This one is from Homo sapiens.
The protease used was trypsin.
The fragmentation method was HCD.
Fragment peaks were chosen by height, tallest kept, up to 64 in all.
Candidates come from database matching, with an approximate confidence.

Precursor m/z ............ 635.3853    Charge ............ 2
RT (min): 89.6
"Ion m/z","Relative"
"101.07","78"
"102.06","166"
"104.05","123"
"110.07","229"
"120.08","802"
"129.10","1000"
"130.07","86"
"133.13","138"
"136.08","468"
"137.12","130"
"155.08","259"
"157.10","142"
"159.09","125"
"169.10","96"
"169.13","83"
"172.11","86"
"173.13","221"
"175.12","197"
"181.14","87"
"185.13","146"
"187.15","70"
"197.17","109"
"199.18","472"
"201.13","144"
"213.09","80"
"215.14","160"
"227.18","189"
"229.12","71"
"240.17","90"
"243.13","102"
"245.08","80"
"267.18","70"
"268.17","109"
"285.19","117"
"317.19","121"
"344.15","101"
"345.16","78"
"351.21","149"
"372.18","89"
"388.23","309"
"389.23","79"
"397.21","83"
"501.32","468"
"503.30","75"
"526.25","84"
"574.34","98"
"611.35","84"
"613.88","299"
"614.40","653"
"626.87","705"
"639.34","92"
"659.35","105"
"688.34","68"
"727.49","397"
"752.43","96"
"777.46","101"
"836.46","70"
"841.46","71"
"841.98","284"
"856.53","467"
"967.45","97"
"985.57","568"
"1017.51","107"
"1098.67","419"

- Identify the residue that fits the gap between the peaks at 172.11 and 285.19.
  The spacing of 113.08 matches leucine or isoleucine (L/I), whose residue mass is 113.08.

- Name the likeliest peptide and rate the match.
  (carb)-KLEELLLAAAR 99%

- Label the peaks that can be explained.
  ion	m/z
immonium E	102.06
b1+	172.11
y1+	175.12
b2-H2O+	267.18
b2-NH3+	268.17
b2+	285.19
y3+	317.19
int LEE	372.18
y4+	388.23
b3-NH3+	397.21
y5+	501.32
b4-NH3+	526.25
y6+	614.40
p-NH3++	626.87
b5-NH3+	639.34
y7+	727.49
b6-NH3+	752.43
y8+	856.53
y9+	985.57
y10+	1098.67

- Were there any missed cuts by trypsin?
  Cleavage was missed after K1, for a total of 1.

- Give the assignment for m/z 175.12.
  The m/z 175.12 peak is y1+, meaning the last residue (R), charge 1+.